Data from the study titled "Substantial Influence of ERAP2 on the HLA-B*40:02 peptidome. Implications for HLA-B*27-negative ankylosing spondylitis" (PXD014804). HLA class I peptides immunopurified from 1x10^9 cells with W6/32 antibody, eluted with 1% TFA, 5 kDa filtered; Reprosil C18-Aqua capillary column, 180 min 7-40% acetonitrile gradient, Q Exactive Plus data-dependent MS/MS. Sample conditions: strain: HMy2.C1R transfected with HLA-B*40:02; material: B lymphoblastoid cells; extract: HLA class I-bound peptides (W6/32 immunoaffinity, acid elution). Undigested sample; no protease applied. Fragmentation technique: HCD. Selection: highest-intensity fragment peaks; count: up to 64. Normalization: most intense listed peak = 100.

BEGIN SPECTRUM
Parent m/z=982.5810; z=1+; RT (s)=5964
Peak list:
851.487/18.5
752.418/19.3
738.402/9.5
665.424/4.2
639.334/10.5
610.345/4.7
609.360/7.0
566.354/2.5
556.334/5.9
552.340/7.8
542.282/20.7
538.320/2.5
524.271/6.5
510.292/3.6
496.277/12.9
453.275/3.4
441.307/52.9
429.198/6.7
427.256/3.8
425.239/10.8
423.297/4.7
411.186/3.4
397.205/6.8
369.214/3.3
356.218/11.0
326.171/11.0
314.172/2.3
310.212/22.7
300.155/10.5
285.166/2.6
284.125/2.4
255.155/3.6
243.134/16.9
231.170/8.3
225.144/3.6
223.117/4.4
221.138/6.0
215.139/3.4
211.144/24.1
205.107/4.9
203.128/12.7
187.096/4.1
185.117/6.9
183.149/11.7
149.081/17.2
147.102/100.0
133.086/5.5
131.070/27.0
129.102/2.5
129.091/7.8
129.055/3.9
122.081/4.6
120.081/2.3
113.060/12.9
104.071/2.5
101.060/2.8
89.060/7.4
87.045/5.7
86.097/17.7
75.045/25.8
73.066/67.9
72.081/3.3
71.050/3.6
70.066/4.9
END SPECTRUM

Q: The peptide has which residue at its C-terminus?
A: Leucine or isoleucine, symbol L/I.

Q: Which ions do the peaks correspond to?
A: 231.170 y2+ +VL | 441.307 y4+ +PI | 556.334 y5+ +D | 243.134 b2+ +LE | 356.218 b3+ +I | 427.256 b4+ +A | 542.282 b5+ +D | 639.334 b6+ +P | 752.418 b7+ +I | 851.487 b8+ +V | 423.297 y4-H2O+ | 538.320 y5-H2O+ | 609.360 y6-H2O+ | 524.271 b5-H2O+ | 215.139 a2+ | 284.125 int. ADP | 300.155 int. IAD | 310.212 int. PIV | 314.172 int. EIA | 326.171 int. DPI | 397.205 int. IADP | 425.239 int. DPIV | 429.198 int. EIAD | 70.066 P immonium | 72.081 V immonium | 86.097 L/I immonium

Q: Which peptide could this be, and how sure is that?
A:
#1 LEIADPIVL - very high, 99%